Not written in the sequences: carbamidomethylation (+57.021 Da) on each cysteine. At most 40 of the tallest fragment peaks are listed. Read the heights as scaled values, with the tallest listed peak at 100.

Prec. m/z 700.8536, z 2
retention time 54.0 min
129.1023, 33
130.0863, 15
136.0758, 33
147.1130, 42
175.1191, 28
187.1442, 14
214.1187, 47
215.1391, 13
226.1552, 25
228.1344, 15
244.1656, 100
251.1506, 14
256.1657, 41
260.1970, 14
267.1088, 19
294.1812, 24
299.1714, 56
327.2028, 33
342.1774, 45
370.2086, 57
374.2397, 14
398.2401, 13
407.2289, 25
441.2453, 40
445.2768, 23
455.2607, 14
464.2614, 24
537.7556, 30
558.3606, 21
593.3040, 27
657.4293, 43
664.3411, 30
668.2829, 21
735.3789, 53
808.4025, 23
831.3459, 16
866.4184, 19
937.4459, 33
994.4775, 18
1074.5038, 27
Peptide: [+43.0058]-GILHEAAMQYPK
Confidence: almost certain
Other contenders: n/a
Mods: carbamylation on the N-terminus; Formula: C62H97N17O18S; Theoretical neutral mass: 1399.6918 Da; Source protein: Dedicator of cytokinesis protein 9 (DOCK9, Q9BZ29); Residues: 449-460; Observed mass: 1399.693 Da
Fragment ions:
129.1023, 33 = y_1-H2O+
130.0863, 15 = y_1-NH3+
136.0758, 33 = Y immonium
147.1130, 42 = y_1+
175.1191, 28 = unknown
187.1442, 14 = unknown
214.1187, 47 = b_2+
215.1391, 13 = unknown
226.1552, 25 = y_2-H2O+
228.1344, 15 = unknown
244.1656, 100 = y_2+
251.1506, 14 = int LH
256.1657, 41 = unknown
260.1970, 14 = unknown
267.1088, 19 = int HE
294.1812, 24 = unknown
299.1714, 56 = unknown
327.2028, 33 = b_3+
342.1774, 45 = unknown
370.2086, 57 = unknown
374.2397, 14 = unknown
398.2401, 13 = unknown
407.2289, 25 = y_3+
441.2453, 40 = unknown
445.2768, 23 = unknown
455.2607, 14 = unknown
464.2614, 24 = b_4+
537.7556, 30 = y_9++
558.3606, 21 = unknown
593.3040, 27 = b_5+
657.4293, 43 = unknown
664.3411, 30 = b_6+
668.2829, 21 = unknown
735.3789, 53 = b_7+
808.4025, 23 = y_7+
831.3459, 16 = unknown
866.4184, 19 = b_8+
937.4459, 33 = y_8+
994.4775, 18 = b_9+
1074.5038, 27 = y_9+

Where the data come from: The sample was taken from Homo sapiens. Digested with trypsin. Spectra were acquired by HCD fragmentation.